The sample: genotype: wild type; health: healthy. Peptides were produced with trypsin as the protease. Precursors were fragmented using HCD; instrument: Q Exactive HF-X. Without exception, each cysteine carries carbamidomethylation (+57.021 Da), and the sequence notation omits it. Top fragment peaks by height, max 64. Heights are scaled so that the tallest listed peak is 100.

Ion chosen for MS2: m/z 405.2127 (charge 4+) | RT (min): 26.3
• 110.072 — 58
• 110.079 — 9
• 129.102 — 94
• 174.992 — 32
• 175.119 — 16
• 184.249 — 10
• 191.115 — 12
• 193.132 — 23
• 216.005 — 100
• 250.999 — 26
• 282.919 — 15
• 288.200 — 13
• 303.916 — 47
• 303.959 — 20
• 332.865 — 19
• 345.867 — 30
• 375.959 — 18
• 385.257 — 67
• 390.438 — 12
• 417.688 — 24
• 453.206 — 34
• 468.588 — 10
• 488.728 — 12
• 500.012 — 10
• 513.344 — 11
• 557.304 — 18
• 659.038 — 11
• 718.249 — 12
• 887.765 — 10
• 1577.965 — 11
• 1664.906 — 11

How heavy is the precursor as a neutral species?
1616.822 Da, i.e. (m/z − 1.00728) × 4.

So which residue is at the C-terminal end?
It is arginine (R).

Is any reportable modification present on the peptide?
None to report.

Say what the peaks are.
immonium H at 110.072; y1 at 175.119; y3^2 at 193.132; y2 at 288.200; y3 at 385.257; b7^2 at 417.688; b8^2 at 453.206; b9^2 at 488.728

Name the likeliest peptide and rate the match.
HQLSHCAAAEKPLR
P(correct): 0.99

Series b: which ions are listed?
b7, b8 and b9.

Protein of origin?
Zinc finger protein 319 (Znf319, Q9ERR8), residues 445 to 458 (other genes whose proteins hold it: 1).